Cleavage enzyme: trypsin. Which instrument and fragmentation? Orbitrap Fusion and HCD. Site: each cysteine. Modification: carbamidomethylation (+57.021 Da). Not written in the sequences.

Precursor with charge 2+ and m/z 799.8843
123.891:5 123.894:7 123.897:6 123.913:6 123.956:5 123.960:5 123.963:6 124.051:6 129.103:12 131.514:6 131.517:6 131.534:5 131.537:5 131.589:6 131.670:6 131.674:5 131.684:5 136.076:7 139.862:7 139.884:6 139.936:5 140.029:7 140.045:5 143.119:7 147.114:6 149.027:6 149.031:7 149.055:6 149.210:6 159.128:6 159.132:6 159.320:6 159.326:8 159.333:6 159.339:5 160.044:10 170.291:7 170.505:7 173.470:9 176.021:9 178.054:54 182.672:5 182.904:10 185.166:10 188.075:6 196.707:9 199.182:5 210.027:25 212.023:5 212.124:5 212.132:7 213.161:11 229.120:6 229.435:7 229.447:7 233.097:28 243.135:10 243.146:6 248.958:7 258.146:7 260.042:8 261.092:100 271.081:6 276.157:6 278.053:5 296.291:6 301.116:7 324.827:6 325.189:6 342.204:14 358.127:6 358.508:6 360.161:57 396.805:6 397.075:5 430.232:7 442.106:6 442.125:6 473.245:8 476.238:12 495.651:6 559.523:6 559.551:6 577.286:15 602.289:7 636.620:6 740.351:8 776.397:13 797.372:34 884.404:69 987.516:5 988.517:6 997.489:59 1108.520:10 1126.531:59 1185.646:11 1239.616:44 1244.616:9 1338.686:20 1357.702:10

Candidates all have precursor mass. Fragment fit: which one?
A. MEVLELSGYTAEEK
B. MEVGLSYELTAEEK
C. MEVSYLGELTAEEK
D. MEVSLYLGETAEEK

A = MEVLELSGYTAEEK. Ion matches (b and y): 15 for A, 8 for B, 8 for C and 8 for D.

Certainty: 99%
Ion assignments: y(1)-H2O = 129.10, Imm-Y = 136.08, y(1) = 147.11, int(VL-CO) = 185.17, int(VL) = 213.16, int(EV) = 229.12, a(2) = 233.10, int(LE) = 243.14, y(2)-H2O = 258.15, b(2) = 261.09, y(2) = 276.16, int(EVL) = 342.20, b(3) = 360.16, b(4) = 473.25, y(4) = 476.24, y(5) = 577.29, b(5) = 602.29, y(6) = 740.35, y(7) = 797.37, y(8) = 884.40, y(9) = 997.49, y(10)-H2O = 1108.52, y(10) = 1126.53, y(11) = 1239.62, y(12) = 1338.69